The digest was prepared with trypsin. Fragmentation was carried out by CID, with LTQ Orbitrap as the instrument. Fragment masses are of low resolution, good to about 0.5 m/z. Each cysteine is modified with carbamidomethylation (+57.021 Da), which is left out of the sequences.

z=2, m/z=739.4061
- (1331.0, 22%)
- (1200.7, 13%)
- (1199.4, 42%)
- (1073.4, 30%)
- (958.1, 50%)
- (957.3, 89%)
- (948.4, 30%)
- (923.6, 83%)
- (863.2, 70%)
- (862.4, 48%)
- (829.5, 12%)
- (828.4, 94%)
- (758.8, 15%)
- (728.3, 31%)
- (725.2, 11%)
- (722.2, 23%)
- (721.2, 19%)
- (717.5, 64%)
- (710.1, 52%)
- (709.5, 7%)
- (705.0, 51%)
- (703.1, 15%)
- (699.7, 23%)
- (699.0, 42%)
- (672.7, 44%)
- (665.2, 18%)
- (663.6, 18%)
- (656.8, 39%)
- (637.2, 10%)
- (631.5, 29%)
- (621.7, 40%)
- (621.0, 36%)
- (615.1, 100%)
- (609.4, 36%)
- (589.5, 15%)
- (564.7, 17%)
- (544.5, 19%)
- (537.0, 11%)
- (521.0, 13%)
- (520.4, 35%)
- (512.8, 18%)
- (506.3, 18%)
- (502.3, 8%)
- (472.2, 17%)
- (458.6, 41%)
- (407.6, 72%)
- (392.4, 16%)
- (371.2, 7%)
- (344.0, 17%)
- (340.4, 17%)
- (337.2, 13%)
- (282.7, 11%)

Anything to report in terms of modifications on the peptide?
No, there is none to report.

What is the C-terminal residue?
K, lysine.

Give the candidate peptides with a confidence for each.
YDEIQTIINQLK
ID confidence: very strong

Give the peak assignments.
502.3 -> y_4+, 615.1 -> y_5+, 728.3 -> y_6+, 957.3 -> y_8+, 1199.4 -> y_10+, 521.0 -> b_4+, 863.2 -> b_7+, 1073.4 -> b_9-NH3+, 621.0 -> a_5+, 958.1 -> y_8+ 13C